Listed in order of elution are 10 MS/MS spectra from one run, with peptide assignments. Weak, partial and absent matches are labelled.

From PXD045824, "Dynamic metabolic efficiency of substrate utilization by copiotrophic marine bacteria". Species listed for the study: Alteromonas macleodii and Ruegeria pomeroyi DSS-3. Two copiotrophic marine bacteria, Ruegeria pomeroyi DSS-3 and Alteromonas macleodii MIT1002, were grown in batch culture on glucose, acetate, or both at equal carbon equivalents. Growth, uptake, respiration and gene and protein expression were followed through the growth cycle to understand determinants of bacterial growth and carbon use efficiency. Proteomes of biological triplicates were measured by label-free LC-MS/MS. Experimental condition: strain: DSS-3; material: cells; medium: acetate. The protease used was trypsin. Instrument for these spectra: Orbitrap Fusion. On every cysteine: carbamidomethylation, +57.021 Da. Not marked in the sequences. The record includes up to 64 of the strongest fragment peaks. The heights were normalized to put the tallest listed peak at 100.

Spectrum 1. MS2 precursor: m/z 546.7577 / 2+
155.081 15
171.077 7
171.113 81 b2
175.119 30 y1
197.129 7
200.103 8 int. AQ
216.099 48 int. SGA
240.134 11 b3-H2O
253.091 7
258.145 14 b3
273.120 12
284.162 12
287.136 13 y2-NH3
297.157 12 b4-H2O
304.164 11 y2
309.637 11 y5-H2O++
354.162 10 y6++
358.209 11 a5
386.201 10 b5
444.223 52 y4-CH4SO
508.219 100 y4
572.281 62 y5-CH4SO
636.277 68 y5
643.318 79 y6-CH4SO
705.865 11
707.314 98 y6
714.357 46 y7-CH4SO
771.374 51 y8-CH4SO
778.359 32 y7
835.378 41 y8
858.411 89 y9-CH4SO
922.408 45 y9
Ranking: {"GLSGAAQGM(ox)ER": 0.99}

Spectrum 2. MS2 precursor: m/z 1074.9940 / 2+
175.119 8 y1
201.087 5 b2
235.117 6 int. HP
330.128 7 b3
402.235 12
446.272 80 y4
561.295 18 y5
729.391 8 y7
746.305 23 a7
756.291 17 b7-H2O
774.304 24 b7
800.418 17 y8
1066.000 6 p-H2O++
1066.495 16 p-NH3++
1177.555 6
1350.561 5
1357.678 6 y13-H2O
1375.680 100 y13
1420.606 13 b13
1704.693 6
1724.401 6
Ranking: {"AEEYGSHPTTFEAPADGTIR": 0.90}

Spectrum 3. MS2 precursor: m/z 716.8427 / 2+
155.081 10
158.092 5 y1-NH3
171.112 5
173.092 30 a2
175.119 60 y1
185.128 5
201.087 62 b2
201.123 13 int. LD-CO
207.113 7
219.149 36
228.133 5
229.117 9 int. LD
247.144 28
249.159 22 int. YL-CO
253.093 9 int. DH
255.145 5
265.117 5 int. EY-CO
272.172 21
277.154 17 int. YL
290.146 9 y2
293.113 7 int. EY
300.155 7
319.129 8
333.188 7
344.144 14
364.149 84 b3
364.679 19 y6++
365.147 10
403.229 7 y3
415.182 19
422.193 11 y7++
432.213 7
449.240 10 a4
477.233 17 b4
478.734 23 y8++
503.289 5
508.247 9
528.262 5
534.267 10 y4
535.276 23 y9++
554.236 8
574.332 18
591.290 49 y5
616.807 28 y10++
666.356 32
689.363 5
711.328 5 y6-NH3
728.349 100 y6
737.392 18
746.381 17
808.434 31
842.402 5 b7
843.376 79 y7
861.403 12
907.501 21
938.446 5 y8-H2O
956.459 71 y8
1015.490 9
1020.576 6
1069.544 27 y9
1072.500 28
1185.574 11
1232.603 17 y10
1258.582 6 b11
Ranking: {"AEYLLDHGMLDR": 0.90}
Further peaks fit a co-eluting peptide: FVIGGPDGDAGLTGR (2+), giving 247.144 [b2], 333.188 [y3], 503.289 [y5], 574.332 [y6], 746.381 [y8], 861.403 [y9], 1072.500 [y12]

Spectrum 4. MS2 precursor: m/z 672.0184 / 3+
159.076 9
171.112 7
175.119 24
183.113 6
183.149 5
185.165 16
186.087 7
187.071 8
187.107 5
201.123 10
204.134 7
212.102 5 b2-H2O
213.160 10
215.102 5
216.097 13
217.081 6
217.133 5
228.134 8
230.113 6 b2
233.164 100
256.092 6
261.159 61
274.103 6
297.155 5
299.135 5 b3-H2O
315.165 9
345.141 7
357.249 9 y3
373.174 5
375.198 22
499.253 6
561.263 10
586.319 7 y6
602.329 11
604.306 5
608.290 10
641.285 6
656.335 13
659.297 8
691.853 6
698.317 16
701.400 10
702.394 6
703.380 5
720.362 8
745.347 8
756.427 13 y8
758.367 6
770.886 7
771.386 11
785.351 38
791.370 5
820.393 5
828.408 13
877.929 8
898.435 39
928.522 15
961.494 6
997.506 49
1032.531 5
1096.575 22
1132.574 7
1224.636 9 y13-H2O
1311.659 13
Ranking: {"QTSDIGLGQSTAVGIGGDPIK": 0.60, "something unlisted": 0.40}
Further peaks fit a co-eluting peptide: FLVDTGASQVVLSHADAER (3+), giving 175.119 [y1], 261.159 [b2], 375.198 [y3], 561.263 [y5], 698.317 [y6], 785.351 [y7], 898.435 [y8], 997.506 [y9], 1096.575 [y10], 1311.659 [y12]

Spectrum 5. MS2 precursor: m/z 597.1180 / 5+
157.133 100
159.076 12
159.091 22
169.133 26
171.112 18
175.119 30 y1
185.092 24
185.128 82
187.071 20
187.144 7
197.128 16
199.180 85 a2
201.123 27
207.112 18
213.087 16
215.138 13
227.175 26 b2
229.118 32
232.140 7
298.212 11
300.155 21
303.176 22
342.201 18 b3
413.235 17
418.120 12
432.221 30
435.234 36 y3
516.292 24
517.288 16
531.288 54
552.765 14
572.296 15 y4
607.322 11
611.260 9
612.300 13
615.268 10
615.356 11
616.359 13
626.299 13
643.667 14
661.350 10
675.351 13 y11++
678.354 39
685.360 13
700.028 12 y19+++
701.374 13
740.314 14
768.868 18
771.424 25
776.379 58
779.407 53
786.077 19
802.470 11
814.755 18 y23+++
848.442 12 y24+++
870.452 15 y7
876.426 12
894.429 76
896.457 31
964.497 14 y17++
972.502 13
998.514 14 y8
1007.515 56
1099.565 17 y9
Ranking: {"LIDPTSGSIGLHGAEIAHLTQGQLHPYR": 0.90}

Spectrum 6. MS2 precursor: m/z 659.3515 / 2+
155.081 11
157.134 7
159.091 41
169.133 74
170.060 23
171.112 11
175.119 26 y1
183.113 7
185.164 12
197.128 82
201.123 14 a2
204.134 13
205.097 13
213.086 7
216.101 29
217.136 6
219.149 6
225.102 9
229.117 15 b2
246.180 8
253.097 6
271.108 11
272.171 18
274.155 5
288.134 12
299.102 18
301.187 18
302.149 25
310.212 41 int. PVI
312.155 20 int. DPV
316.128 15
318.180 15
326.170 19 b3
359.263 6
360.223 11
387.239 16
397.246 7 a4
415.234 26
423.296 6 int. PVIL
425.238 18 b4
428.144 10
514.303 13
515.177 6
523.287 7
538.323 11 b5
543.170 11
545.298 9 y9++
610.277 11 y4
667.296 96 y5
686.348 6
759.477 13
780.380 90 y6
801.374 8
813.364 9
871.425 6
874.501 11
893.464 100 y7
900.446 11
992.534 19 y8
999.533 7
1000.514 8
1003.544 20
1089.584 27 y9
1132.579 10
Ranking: {"IDPVILGCFQR": 0.99}

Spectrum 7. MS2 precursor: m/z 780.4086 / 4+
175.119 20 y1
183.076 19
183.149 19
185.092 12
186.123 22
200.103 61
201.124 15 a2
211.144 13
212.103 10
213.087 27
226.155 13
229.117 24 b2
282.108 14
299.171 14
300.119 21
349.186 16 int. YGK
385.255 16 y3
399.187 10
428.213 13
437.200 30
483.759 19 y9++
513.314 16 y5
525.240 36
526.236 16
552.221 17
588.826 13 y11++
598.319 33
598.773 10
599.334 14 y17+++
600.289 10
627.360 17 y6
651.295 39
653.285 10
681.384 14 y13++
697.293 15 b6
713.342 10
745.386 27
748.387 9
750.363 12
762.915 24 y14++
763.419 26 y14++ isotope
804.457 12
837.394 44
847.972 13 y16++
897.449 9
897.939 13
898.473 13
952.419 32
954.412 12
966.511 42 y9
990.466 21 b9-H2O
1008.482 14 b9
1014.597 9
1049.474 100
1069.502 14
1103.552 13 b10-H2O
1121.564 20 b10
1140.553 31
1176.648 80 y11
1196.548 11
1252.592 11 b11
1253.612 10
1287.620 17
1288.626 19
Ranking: {"LDEAMHPLTLMATGIYGKPLPNQNGAPLR": 0.80, "LDEAMHPLTLMATGLYGKPLPNQNGAPLR": 0.15}
Further peaks fit a co-eluting peptide: AQVEDPKSDVAFPDSVVDMMR (3+), giving 200.103 [b2], 299.171 [b3], 428.213 [b4], 437.200 [y3], 651.295 [y5], 750.363 [y6], 837.394 [y7], 952.419 [y8], 1049.474 [y9], 1140.553 [b11], 1196.548 [y10], 1287.620 [b12]

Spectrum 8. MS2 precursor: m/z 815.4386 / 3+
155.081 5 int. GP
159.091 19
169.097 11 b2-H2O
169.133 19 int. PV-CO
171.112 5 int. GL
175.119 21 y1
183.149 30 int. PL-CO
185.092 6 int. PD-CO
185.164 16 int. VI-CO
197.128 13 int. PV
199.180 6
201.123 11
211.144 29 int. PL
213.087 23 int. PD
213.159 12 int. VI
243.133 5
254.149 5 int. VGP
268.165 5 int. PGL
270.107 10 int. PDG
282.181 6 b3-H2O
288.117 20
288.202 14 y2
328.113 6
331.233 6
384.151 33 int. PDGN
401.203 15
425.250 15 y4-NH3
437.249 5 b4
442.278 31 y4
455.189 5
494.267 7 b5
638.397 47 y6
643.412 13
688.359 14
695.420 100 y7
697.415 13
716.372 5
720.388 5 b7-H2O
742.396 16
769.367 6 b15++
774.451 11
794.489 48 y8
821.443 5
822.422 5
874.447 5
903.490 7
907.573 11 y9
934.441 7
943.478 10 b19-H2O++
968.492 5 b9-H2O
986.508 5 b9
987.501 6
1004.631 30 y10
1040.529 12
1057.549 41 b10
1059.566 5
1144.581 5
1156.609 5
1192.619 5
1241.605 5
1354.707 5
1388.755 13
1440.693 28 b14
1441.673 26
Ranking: {"SVIHGPFTFAPDGNPLVGPVPGLR": 0.99}
Further peaks fit a co-eluting peptide: TADLLGTEGVTPVSTTEMGAAILAK (3+), giving 288.117 [b3], 331.233 [y3], 401.203 [b4], 643.412 [y7], 774.451 [y8], 1192.619 [y12]

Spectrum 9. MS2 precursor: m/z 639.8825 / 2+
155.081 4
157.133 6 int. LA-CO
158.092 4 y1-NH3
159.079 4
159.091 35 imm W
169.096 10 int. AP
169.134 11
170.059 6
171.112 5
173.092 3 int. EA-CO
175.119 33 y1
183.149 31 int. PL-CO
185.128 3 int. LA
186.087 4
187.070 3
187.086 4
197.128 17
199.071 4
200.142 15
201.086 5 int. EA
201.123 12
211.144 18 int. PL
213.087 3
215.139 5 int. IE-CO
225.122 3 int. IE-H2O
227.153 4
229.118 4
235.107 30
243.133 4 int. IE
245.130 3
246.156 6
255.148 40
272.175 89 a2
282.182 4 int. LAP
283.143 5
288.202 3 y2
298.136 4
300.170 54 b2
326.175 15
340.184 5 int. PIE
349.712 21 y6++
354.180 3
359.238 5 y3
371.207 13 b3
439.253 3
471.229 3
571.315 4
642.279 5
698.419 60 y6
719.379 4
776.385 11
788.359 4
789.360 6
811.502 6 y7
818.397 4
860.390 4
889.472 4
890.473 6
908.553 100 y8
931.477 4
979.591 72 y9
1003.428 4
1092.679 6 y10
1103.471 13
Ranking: {"WLAPLPIEALR": 0.99}

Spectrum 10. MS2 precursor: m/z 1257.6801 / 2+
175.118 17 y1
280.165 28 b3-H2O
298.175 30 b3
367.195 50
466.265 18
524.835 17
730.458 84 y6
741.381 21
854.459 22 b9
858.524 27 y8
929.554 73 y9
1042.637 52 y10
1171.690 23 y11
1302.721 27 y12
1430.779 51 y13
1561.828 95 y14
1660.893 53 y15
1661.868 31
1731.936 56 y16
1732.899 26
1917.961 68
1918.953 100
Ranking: {"IPSLSVGEAVMQMELAGAPVLVFR": 0.99}